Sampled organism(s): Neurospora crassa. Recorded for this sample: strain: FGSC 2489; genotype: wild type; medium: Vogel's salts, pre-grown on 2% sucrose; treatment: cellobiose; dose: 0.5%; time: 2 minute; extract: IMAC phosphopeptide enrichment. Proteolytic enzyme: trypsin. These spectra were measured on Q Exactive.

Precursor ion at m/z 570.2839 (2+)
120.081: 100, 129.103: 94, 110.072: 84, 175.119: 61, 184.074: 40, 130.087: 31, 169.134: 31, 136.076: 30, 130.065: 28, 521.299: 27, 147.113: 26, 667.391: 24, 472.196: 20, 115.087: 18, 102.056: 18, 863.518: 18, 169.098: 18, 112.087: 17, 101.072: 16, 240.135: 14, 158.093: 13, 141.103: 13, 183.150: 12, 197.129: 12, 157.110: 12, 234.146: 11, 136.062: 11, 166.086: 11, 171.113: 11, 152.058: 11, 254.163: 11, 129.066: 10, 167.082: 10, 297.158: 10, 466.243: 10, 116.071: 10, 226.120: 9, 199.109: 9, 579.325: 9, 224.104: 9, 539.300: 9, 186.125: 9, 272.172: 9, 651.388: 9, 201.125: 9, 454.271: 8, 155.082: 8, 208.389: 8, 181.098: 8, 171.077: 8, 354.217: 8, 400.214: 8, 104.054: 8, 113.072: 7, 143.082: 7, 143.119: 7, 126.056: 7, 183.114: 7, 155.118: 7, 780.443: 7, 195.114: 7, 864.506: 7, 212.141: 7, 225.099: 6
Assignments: 175.119 -> y1 +R, 579.325 -> y5, 157.110 -> y1-H2O, 158.093 -> a2, 101.072 -> imm(Q), 112.087 -> imm(R-NH3), 120.081 -> imm(F)
First choice: GQNNFFGTVR
Match probability: 0.60
Next best: something unlisted (0.40)
Observed mass: 1138.553 Da